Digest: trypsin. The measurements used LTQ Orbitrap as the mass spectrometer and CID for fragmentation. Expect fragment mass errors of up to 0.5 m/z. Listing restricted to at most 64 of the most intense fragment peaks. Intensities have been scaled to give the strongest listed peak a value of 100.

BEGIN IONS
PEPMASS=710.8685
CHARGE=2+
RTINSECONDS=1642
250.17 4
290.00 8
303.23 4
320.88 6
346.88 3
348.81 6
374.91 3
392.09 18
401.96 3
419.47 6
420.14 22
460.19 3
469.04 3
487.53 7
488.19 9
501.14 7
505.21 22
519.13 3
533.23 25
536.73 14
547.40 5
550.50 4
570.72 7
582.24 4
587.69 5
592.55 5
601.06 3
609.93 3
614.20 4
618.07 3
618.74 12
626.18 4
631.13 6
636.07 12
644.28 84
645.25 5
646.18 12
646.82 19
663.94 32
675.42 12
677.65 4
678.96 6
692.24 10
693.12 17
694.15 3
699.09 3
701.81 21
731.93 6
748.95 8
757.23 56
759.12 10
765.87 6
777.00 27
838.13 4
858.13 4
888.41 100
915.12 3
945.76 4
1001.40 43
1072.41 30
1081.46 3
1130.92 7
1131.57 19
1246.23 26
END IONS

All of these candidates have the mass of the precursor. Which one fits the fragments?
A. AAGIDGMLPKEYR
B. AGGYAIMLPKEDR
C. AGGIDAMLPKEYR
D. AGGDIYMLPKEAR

Choose B, AGGYAIMLPKEDR. Matched b and y ion counts: 4 for A, 20 for B, 6 for C and 5 for D.

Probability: 0.99
Peak annotations: 290.00 = y2, 320.88 = a4, 392.09 = a5, 420.14 = b5, 501.14 = y8 2+, 505.21 = a6, 533.23 = b6, 536.73 = y9 2+, 618.74 = y10 2+, 626.18 = y5-H2O, 644.28 = y5, 645.25 = y5 13C, 646.18 = b7-H2O, 646.82 = y11 2+, 663.94 = b7, 675.42 = y12 2+, 701.81 = precursor-H2O 2+, 757.23 = y6, 759.12 = b8-H2O, 888.41 = y7, 1001.40 = y8, 1072.41 = y9, 1131.57 = b11, 1246.23 = b12